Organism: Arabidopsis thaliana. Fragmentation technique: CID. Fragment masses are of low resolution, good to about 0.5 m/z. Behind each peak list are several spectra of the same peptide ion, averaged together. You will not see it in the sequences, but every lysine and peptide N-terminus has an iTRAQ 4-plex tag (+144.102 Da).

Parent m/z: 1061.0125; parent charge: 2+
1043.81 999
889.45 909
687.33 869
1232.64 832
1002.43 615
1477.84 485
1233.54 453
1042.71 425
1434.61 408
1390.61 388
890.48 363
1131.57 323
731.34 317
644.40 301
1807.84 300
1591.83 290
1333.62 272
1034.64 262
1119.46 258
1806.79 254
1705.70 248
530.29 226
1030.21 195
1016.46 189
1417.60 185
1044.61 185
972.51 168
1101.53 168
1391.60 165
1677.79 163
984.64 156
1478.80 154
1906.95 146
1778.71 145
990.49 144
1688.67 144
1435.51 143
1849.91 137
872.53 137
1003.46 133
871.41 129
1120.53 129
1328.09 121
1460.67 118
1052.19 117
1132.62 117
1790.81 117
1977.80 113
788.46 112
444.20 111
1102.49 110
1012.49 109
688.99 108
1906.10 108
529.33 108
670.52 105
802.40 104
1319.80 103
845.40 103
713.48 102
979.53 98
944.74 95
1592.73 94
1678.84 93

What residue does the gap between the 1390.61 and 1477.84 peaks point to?
The match is serine (S): gap 87.23, residue mass 87.03.

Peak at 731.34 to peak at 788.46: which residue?
The gap comes to 57.12. The residue that fits is glycine (G), residue mass 57.02.

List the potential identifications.
AVTNNSGTTEISDNETAPR
Chance of being right: 0.99

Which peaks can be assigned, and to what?
444.20 is y4, 530.29 is b4, 644.40 is b5, 687.33 is y6, 713.48 is b6-H2O, 731.34 is b6, 788.46 is b7, 802.40 is y7, 871.41 is b8-H2O or y8-H2O, 889.45 is b8 or y8, 972.51 is b9-H2O, 990.49 is b9, 1002.43 is y9, 1003.46 is y9 13C, 1052.19 is parent-H2O 2+, 1101.53 is b10-H2O, 1119.46 is b10, 1120.53 is b10 13C, 1131.57 is y10, 1132.62 is y10 13C, 1232.64 is y11 or b11, 1319.80 is b12, 1333.62 is y12, 1390.61 is y13, 1391.60 is y13 13C, 1417.60 is b13-NH3, 1434.61 is b13, 1435.51 is b13 13C, 1460.67 is y14-NH3, 1477.84 is y14, 1478.80 is y14 13C, 1591.83 is y15, 1592.73 is y15 13C, 1677.79 is b15, 1678.84 is b15 13C, 1688.67 is y16-NH3, 1705.70 is y16, 1778.71 is b16, 1806.79 is y17, 1807.84 is y17 13C, 1849.91 is b17

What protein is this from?
Alternative NAD(P)H-ubiquinone oxidoreductase C1, chloroplastic/mitochondrial (NDC1, Q8GXR9), residues 53 to 71.

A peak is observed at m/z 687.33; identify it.
The annotation at m/z 687.33 is y6, which stands for the last 6 residues (NETAPR), charge 1+.